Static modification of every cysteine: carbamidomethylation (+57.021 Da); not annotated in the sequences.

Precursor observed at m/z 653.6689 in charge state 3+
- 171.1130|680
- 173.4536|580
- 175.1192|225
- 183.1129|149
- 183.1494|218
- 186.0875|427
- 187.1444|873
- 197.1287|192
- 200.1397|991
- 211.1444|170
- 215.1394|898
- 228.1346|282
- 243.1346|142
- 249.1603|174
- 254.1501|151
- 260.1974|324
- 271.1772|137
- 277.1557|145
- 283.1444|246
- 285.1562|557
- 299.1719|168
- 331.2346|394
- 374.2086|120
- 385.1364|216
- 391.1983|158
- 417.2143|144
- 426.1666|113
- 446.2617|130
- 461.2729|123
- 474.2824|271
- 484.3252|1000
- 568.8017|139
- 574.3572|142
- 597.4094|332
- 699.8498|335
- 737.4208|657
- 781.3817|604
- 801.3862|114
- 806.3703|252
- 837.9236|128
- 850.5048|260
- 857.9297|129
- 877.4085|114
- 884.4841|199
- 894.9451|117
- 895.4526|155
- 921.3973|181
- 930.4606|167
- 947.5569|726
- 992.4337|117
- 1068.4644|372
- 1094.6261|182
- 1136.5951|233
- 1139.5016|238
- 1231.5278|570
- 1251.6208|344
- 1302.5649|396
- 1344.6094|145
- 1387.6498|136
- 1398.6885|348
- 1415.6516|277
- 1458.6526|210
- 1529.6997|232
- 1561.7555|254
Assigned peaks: 260.1974 = y2 +LK; 331.2346 = y3 +A; 446.2617 = y4 +D; 1136.5951 = y9; 568.8017 = y9 2+; 1251.6208 = y10 +D; 1398.6885 = y11 +F; 699.8498 = y11 2+; 1561.7555 = y12 +Y; 781.3817 = y12 2+; 837.9236 = y13 2+ +I; 894.9451 = y14 2+ +N; 930.4606 = y15 2+ +A; 171.1130 = b2 +VA; 285.1562 = b3 +N; 806.3703 = b7-NH3; 299.1719 = internal-ANI; 391.1983 = internal-NIY; 426.1666 = internal-YFD; 895.4526 = y14 2+ M+1
Proposed peptides: {"VANIYFDLERYEDALK": 0.99}
Mods: none
Precursor mass error: +3.2 ppm
Share of listed intensity explained: 29%
Bond coverage: 10 of 15
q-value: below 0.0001
Protein match: Tetratricopeptide repeat protein (HMPREF0397_0477, D5RB92)
Protein positions: 684-699
Order not fixed by the main ion series: L8-E12, L15-K16

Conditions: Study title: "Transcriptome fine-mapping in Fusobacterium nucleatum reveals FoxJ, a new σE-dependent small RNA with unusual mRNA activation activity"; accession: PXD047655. Sample organism: Fusobacterium nucleatum subsp. nucleatum ATCC 23726. Protease for the digest: trypsin. Peptides were fragmented with HCD and the spectra were recorded on Orbitrap Fusion.